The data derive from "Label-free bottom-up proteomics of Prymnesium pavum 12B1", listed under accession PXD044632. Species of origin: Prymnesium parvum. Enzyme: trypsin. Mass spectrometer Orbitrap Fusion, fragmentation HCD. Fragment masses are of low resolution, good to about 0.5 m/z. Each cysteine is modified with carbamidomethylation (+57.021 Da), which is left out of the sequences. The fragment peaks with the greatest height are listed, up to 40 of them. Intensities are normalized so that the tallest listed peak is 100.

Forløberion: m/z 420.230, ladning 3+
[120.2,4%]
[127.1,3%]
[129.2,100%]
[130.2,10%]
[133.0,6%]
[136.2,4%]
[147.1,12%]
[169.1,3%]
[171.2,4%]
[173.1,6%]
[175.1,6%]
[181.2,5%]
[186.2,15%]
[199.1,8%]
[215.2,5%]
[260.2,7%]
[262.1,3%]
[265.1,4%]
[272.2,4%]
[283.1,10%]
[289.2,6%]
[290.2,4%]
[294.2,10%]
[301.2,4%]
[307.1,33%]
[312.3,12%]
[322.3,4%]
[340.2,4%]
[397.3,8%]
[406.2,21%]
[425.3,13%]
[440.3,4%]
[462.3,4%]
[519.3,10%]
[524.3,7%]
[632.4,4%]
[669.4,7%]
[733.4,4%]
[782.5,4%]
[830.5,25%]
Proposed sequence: AGN[Deamidated]GKPTLIVCK
Estimated confidence: 0.90
PTMs: deamidation on N3
Formula: C54H95N15O17S
Theoretical neutral mass: 1257.6751 Da
Intensity explained: 59%
Backbone bonds with an ion: 8 of 11
Protein: Transketolase (AB1Y20_001619, A0AB34K965)
Neutral mass: 1257.668 Da
Annotated peaks: 129.2 (b2 or y1-H2O), 147.1 (y1), 215.2 (b5^2+), 260.2 (y4^2+), 283.1 (b4-H2O), 289.2 (y2-H2O), 301.2 (b4), 307.1 (y2), 406.2 (y3), 519.3 (y4), 632.4 (y5), 733.4 (y6), 830.5 (y7)